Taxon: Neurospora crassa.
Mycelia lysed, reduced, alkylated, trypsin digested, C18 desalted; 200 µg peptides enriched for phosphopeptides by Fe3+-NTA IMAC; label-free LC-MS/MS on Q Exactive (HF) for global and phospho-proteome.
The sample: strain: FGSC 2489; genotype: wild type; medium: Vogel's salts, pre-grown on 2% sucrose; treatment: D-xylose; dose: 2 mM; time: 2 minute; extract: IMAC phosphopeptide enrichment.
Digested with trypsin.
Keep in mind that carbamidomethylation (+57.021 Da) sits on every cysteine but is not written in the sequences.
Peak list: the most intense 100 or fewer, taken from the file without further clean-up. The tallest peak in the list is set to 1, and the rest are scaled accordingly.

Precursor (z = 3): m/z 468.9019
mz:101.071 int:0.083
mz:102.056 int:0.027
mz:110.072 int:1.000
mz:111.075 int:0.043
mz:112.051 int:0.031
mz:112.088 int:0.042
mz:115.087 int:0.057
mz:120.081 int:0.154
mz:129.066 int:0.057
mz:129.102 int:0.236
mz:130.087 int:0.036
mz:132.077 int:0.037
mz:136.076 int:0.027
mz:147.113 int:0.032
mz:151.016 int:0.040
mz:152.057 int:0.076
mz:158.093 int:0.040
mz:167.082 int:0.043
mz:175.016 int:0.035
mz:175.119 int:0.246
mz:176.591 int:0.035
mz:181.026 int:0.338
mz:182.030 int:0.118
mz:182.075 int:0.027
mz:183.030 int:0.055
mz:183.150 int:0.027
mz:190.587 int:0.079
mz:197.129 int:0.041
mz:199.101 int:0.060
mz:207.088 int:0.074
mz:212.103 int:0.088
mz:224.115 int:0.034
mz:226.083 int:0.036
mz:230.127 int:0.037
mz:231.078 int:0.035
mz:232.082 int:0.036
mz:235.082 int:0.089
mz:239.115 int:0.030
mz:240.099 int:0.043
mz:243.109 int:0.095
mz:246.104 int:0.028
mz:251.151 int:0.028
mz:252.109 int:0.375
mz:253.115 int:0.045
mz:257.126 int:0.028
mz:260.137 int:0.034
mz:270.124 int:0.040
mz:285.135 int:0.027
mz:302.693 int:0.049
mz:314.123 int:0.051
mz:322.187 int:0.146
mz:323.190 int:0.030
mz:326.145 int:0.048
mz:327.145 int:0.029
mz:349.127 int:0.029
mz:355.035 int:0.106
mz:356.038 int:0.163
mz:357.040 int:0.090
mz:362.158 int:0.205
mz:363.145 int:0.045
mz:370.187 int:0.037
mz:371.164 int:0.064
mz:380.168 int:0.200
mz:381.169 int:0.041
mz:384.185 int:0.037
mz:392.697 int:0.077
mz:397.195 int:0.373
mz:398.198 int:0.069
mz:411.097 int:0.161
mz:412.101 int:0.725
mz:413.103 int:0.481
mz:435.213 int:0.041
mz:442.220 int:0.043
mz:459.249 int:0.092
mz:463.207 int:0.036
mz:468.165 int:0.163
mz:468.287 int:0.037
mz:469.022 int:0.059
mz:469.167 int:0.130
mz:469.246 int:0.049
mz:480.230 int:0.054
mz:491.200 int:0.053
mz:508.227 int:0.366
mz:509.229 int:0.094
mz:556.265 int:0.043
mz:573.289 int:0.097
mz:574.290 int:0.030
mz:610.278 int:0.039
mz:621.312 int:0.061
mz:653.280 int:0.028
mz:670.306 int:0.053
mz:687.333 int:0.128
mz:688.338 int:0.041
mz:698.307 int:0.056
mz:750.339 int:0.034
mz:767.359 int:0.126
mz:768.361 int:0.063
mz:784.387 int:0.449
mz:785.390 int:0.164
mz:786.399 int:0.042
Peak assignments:
175.12	y1
322.19	y2
459.25	y3
230.13	y3^2
573.29	y4
687.33	y5
784.39	y6
392.70	y6^2
252.11	b2
380.17	b3
190.59	b3^2
508.23	b4
621.31	b5
158.09	y1-17
442.22	y3-17
556.27	y4-17
670.31	y5-17
767.36	y6-17
384.19	y6-17^2
235.08	b2-17
362.16	b3-18
363.15	b3-17
182.08	b3-17^2
491.20	b4-17
246.10	b4-17^2
224.12	a2
480.23	a4
212.10	int. PN
243.11	int. NQ
257.13	int. QQ
285.14	int. HF
326.15	int. PNN
463.21	int. PNNH
610.28	int. PNNHF
101.07	immonium Q
110.07	immonium H
112.09	immonium R-17
120.08	immonium F
111.08	immonium H+i
253.12	b2+i
323.19	y2+i
381.17	b3+i
509.23	b4+i
574.29	y4+i
688.34	y5+i
768.36	y6-17+i
785.39	y6+i
786.40	y6+2i
Possible sequences:
#1 HNQQIPNNHFR [0.99]
Molecular formula: C60H89N23O17; Calculated monoisotopic mass: 1403.6807 Da; Error: +2.3 ppm; Share of listed intensity explained: 53%; From protein: 60S ribosomal protein L13 (un-25, Q7S709); Protein positions: 5-15; Protein's organism: Neurospora crassa; Neutral mass: 1403.684 Da